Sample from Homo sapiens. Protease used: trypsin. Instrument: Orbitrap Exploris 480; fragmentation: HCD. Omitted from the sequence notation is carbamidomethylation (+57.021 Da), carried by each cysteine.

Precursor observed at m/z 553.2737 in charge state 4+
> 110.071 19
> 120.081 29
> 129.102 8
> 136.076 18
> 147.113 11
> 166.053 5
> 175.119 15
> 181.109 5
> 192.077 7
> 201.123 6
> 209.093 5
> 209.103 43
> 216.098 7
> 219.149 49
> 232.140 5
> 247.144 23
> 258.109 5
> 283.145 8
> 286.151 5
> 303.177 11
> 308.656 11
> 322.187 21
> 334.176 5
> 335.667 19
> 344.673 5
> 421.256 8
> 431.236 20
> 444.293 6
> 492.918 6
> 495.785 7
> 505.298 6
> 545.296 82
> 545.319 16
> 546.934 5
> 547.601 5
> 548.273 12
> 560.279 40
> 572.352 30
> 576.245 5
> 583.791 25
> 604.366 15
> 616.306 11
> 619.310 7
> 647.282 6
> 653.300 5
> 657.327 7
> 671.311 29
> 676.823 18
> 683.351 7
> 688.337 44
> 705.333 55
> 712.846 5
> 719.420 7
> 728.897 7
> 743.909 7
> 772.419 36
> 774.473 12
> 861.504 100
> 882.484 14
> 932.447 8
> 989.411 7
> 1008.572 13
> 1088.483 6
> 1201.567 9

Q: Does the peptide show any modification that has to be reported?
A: No reportable modification.

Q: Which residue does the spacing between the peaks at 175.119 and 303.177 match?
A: The difference is 128.058, which corresponds to glutamine (Q), residue mass 128.059.

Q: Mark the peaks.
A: immonium H 110.071 | immonium F 120.081 | y1 175.119 | a2 181.109 | b2 209.103 | int VF-28 219.149 | int VF 247.144 | int QE 258.109 | y2-17 286.151 | y2 303.177 | b3 322.187 | y5-18(2+) 335.667 | y5(2+) 344.673 | b4 421.256 | y3 431.236 | b9(2+) 548.273 | y4 560.279 | b10(2+) 583.791 | b11(2+) 619.310 | y5-17 671.311 | b12(2+) 676.823 | b6 683.351 | y5 688.337 | b13(2+) 705.333

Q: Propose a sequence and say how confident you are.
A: AHIVFDFHQAADGIQEQQR
Reliability: 99%
Alternatives: none

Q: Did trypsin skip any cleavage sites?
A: None.

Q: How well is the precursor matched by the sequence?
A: The m/z calculates to 553.2739, so the error is -0.3 ppm.